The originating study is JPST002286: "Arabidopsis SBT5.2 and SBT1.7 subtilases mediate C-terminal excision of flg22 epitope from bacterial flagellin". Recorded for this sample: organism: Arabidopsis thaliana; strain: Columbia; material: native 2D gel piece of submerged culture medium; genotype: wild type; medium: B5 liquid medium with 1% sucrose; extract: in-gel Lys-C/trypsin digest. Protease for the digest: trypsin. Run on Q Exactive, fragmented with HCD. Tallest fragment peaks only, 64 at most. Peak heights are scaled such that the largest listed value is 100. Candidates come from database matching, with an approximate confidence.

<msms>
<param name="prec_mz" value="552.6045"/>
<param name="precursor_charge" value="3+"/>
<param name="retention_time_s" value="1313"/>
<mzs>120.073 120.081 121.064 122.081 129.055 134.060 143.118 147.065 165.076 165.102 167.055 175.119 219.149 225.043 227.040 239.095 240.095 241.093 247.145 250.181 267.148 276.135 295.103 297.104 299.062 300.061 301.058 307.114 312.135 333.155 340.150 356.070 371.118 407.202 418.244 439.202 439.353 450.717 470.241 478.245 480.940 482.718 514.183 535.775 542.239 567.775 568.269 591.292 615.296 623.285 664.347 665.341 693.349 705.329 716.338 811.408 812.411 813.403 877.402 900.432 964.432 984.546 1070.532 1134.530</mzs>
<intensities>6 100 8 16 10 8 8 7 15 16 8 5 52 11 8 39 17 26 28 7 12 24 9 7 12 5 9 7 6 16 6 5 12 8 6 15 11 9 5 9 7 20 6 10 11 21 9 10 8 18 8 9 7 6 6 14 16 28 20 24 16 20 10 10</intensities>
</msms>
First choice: VFFQGISPTHYM(+15.99)GR (99%)
Chemical formula: C76H110N20O20S
Theoretical neutral mass: 1654.7926 Da
Matched intensity: 49%
Bond coverage: 7 of 13
Observed mass: 1654.792 Da
Explained peaks: {"175.12": "y1", "542.24": "y4", "340.15": "y5²⁺", "877.40": "y7", "439.20": "y7²⁺", "964.43": "y8", "482.72": "y8²⁺", "1134.53": "y10", "567.78": "y10²⁺", "705.33": "y12²⁺", "247.15": "b2", "615.30": "y5-CH4SO", "813.40": "y7-CH4SO", "407.20": "y7-CH4SO²⁺", "900.43": "y8-CH4SO", "450.72": "y8-CH4SO²⁺", "1070.53": "y10-CH4SO", "535.78": "y10-CH4SO²⁺", "623.29": "y11-NH3²⁺", "219.15": "a2", "333.16": "FQG internal", "120.08": "Imm-F"}